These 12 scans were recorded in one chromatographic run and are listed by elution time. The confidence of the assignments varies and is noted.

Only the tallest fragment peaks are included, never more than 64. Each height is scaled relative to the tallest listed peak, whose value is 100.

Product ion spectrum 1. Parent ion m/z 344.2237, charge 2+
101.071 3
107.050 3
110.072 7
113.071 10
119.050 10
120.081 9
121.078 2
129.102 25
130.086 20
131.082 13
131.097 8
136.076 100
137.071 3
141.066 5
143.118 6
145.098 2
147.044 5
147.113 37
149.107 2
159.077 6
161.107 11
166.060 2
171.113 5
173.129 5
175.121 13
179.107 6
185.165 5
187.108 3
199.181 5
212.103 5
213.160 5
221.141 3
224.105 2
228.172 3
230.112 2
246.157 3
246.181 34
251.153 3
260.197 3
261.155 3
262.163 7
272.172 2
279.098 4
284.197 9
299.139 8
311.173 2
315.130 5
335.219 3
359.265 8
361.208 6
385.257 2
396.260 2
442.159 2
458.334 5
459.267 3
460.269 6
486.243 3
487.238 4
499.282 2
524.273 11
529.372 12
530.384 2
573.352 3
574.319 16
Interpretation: GTAVIVK - probable
Modified residues: none
Molecular formula: C31H58N8O9
Precursor mass error: +0.2 ppm
Bonds covered: 5 of 6
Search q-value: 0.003
Assigned peaks:
y1-H2O 129.102
y1-NH3 130.086
a2 131.082
b2-H2O 141.066
y1 147.113
b2 159.077
b3-H2O 212.103
y2-H2O 228.172
b3 230.112
y2 246.181
internal-AVI 284.197
b4-H2O 311.173
precursor-H2O(2+) 335.219
y3 359.265
y4 458.334
y5 529.372

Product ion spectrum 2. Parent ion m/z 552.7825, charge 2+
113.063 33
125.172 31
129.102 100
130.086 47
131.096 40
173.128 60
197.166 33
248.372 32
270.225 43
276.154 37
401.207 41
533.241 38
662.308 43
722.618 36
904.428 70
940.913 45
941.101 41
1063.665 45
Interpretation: unassigned

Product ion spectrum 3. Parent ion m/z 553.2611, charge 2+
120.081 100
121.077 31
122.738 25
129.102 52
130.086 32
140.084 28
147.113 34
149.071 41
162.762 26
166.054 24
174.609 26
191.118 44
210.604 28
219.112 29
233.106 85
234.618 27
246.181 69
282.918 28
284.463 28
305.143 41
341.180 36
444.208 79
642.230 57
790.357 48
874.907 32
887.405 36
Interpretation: FAPGNEEDVK - probable
Modified residues: none
Molecular formula: C48H72N12O18
Precursor mass error: -1.0 ppm
Bonds covered: 4 of 9
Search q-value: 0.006
Assigned peaks:
Imm-F 120.081
y1-H2O 129.102
y1-NH3 130.086
y1 147.113
a2 191.118
b2 219.112
y2 246.181
y8(2+) 444.208
y7 790.357
y8 887.405

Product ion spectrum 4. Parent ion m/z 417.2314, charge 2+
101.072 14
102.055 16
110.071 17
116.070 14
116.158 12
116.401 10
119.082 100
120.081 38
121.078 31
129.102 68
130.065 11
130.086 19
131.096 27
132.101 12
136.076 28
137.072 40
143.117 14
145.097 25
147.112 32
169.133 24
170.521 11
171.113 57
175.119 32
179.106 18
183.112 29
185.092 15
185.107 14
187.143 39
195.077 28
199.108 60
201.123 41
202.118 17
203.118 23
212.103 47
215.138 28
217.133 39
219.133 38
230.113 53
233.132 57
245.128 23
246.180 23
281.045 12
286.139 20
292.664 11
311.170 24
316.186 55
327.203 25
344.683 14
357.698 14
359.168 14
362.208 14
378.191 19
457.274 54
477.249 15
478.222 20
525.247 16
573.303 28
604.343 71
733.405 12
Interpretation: TQFPNVK - likely
Assigned peaks:
Imm-Q 101.072
Imm-F 120.081
y1-H2O 129.102
y1-NH3 130.086
y1 147.112
a2 202.118
b2-H2O 212.103
b2 230.113
y2 246.180
internal-PNV 311.170
b3-H2O 359.168
y4 457.274
y5 604.343

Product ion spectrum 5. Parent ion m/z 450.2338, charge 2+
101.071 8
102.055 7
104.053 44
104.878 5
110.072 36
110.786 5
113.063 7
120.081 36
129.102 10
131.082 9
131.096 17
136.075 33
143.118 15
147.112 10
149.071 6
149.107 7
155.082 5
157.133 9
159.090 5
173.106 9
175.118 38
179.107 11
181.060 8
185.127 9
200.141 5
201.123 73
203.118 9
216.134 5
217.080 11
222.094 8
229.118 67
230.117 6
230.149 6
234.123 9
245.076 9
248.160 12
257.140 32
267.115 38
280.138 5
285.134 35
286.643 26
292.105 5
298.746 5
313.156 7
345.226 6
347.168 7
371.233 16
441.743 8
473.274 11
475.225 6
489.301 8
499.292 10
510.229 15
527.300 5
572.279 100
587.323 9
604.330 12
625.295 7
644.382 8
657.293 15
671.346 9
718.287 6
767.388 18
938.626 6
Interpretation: DLVPANDR - possible
Assigned peaks:
y1 175.118
a2 201.123
b2 229.118
y5(2+) 286.643
y4 475.225
y5 572.279
y6 671.346

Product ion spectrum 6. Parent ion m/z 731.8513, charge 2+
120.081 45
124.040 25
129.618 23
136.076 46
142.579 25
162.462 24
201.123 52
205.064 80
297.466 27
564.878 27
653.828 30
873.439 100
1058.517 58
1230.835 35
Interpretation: GM[+15.9949]LSGGAPLSGDTQR - possible
Assigned peaks:
b2 205.064
y8 873.439
y11 1058.517

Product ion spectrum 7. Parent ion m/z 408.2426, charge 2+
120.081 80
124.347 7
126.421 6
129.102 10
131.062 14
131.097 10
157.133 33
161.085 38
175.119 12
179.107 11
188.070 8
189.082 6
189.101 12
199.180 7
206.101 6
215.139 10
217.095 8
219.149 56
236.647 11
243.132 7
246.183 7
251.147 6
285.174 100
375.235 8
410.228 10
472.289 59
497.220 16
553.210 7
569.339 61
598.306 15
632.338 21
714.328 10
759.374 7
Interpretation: FVPPSLR - likely
Assigned peaks:
Imm-F 120.081
y1 175.119
a2 219.149
y4(2+) 236.647
y5(2+) 285.174
y3 375.235
y4 472.289
y5 569.339

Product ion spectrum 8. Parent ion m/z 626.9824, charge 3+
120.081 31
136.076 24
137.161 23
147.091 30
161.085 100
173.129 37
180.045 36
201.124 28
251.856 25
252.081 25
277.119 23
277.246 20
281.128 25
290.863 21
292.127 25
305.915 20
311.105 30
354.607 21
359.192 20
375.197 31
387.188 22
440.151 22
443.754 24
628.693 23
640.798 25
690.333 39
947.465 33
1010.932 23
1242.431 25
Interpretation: LSDAIVGFEPSKEEETK - probable
Modified residues: none
Molecular formula: C82H131N19O31
Precursor mass error: -0.2 ppm
Bonds covered: 5 of 16
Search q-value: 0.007
Assigned peaks:
Imm-F 120.081
a2 173.129
b2 201.124
y3-H2O 359.192
b4 387.188
y11(2+) 640.798
y12(2+) 690.333
y8 947.465

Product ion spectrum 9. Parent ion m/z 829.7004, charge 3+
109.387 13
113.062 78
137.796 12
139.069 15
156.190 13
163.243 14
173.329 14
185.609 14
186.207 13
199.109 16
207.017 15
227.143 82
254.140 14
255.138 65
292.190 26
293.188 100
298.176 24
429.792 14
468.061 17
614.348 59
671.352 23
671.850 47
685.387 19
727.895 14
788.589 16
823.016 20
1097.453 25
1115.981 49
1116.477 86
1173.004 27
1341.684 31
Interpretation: no peptide assigned

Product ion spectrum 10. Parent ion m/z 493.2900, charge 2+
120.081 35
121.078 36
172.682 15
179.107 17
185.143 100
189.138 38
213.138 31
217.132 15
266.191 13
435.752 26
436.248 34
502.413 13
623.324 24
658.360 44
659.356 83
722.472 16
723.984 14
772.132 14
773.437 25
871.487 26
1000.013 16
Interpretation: not identified

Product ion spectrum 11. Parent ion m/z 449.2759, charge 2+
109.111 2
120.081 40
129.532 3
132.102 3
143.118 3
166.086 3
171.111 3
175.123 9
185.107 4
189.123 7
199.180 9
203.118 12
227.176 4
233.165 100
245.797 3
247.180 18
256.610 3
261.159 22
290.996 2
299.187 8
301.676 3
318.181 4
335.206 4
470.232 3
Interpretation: no confident match

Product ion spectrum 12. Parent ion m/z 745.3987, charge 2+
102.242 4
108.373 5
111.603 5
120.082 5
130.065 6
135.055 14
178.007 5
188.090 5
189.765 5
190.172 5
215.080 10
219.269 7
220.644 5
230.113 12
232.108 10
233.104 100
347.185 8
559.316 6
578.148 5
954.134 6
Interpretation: unknown

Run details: The sample was prepared from Physcomitrium patens. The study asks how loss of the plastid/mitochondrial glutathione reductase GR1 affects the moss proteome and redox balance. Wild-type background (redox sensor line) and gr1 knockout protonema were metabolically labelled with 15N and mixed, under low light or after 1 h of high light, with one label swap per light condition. 15N metabolic labelling of protonema, mill homogenisation, SDS extraction, FASP tryptic digestion; nanoLC C18 50 cm gradient on Q Exactive Plus, positive mode, top-12 HCD data-dependent acquisition. Sample details: material: protonema; treatment: high light; time: 1 h; mixed genotypes: wild type background (plastid roGFP2 sensor line) and gr1 knockout. For digestion, trypsin was used. Frag. method: HCD.